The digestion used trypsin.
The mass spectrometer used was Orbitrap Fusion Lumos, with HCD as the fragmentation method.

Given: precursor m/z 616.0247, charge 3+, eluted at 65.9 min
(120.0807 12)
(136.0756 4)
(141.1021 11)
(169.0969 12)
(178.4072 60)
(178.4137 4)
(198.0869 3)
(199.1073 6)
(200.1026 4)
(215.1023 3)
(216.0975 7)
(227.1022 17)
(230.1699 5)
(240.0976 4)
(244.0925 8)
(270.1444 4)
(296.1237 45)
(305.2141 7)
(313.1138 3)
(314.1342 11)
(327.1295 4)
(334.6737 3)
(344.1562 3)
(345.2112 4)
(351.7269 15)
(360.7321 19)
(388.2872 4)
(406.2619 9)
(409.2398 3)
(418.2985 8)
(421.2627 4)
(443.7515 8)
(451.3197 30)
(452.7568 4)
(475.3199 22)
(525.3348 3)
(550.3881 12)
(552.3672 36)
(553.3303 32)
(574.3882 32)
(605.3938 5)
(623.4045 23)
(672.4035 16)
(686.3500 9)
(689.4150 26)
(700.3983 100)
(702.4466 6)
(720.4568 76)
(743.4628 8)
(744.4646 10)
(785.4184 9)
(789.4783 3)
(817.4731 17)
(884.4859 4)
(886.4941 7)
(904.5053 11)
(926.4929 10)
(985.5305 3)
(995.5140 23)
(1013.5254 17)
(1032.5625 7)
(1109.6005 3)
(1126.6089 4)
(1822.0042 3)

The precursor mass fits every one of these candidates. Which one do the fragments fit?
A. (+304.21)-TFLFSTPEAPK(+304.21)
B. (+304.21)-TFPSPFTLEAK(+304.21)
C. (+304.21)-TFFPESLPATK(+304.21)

(+304.21)-TFFPESLPATK(+304.21) (C). b and y ions matched: 3 for A, 3 for B and 11 for C.

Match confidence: 99%
What each peak is:
700.3983 → b3
720.4568 → y4
296.1237 → internal PES-H2O
552.3672 → y2
553.3303 → b2
451.3197 → y1
623.4045 → y3
995.5140 → b6-H2O
360.7321 → y4 2+
1013.5254 → b6
227.1022 → internal PE
672.4035 → a3
351.7269 → y4-H2O 2+
120.0807 → immonium F
169.0969 → internal PA
141.1021 → internal PA-CO
314.1342 → internal PES
926.4929 → b5
406.2619 → b1
305.2141 → tag ion
199.1073 → internal PE-CO
702.4466 → y4-H2O
605.3938 → y3-H2O
1126.6089 → b7
270.1444 → internal PAT
525.3348 → a2
985.5305 → a6